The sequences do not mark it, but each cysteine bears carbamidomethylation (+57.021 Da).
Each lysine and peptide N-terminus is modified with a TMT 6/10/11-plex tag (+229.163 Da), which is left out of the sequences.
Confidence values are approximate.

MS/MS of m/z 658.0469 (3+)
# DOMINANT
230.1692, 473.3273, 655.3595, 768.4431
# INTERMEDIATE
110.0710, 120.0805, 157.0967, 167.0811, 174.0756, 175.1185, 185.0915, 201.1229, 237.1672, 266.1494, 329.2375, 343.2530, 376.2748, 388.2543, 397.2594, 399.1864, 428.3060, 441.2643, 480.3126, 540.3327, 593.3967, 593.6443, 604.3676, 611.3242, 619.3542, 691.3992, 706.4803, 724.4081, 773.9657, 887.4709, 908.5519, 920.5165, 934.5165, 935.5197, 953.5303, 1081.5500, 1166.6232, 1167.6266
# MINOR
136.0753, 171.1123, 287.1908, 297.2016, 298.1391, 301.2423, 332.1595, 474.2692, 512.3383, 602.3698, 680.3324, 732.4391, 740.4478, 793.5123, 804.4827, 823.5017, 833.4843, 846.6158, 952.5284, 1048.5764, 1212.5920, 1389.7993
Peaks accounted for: 175.1185 is y1 | 619.3542 is y5 | 732.4391 is y6 | 833.4843 is y7 | 920.5165 is y8 | 1048.5764 is y9 | 343.2530 is b1 | 480.3126 is b2 | 593.3967 is b3 | 297.2016 is b3^2 | 706.4803 is b4 | 793.5123 is b5 | 397.2594 is b5^2 | 388.2543 is b5-H2O^2 | 110.0710 is immonium H | 136.0753 is immonium Y | 230.1692 is tag ion
Rank 1: IHLISMQSTIPYALR
Assignment confidence: 99%
Other contenders: none in contention
Modifications: only the fixed ones
Formula: C87[13C]4H151N22[15N]O23S
Monoisotopic mass: 1971.1178 Da
Cleavages seen: 11 of 14
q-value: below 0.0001
Protein: Fibrinogen gamma chain (Fgg, Q8VCM7)
Precursor neutral mass: 1971.119 Da
Probable co-eluting peptide: GPGVDLPSVDLSMPK (3+), giving 376.2748 is y1 | 441.2643 is b3 | 473.3273 is y2 | 540.3327 is b4 | 604.3676 is y3 | 655.3595 is b5 | 691.3992 is y4 | 768.4431 is b6 | 804.4827 is y5 | 952.5284 is b8 | 1166.6232 is b10

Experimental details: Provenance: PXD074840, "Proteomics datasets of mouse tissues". The sample comes from Mus musculus. Recorded for this sample: strain: C57BL/6N; sex: male and female mixed in TMT set. Digestion enzyme: trypsin. The measurements used Orbitrap Exploris 240 as the mass spectrometer and HCD for fragmentation.